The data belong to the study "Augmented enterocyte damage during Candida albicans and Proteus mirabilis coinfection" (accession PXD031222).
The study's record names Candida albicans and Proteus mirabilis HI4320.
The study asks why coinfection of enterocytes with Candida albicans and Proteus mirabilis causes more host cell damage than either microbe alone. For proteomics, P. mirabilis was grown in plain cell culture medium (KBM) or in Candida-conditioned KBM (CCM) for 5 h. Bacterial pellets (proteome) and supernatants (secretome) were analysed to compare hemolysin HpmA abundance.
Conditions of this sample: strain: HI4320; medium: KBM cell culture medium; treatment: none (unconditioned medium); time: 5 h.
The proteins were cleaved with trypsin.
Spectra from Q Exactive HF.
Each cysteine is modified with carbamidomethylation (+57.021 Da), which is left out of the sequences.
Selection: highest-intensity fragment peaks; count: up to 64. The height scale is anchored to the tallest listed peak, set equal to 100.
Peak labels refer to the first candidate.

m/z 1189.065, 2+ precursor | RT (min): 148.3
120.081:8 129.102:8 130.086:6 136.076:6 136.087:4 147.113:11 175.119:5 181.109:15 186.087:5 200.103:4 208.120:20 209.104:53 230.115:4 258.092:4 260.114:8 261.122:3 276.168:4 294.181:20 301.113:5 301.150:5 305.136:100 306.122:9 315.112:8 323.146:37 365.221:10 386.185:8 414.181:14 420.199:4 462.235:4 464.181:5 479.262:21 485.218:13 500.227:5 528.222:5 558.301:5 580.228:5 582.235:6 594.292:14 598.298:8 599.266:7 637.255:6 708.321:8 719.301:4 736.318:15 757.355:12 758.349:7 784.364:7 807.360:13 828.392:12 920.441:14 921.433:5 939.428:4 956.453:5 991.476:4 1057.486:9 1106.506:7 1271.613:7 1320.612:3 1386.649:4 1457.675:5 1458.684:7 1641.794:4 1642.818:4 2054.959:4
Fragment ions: 120.081 = imm(F); 129.102 = y1-18; 130.086 = y1-17; 136.076 = imm(Y); 147.113 = y1; 181.109 = a2; 186.087 = AN internal; 200.103 = QA internal; 209.104 = b2; 230.115 = TQ internal; 258.092 = PC internal; 294.181 = y2; 301.113 = DNA internal; 301.150 = TQA internal; 305.136 = b3-18; 306.122 = b3-17; 315.112 = PCG internal; 323.146 = b3; 365.221 = y3; 414.181 = PCGV internal; 420.199 = b4; 462.235 = y4-17; 464.181 = AYDN internal; 479.262 = y4; 485.218 = PCGVA internal; 580.228 = b5; 594.292 = y5; 598.298 = PCGVAI internal; 637.255 = b6; 708.321 = a7; 719.301 = b7-17; 736.318 = b7; 757.355 = y6; 807.360 = b8; 828.392 = y7; 920.441 = b9; 939.428 = y8-17; 956.453 = y8; 991.476 = b10; 1057.486 = y9; 1106.506 = b11; 1271.613 = y11; 1320.612 = b13; 1386.649 = y12; 1457.675 = y13; 1458.684 = y13 M+1; 1641.794 = y15; 2054.959 = y19
Sequences that fit:
- HANPCGVAIADTLTQAYDNAFK (99%)
PTMs: only the fixed ones
Molecular formula: C103H157N29O34S
Intensity explained: 85%
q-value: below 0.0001
Protein match: Bifunctional purine biosynthesis protein PurH (purH, B4EYT2)
Protein positions: 288-309
Measured neutral mass: 2376.115 Da
Residues the ladder does not order: H1-A2, T12-L13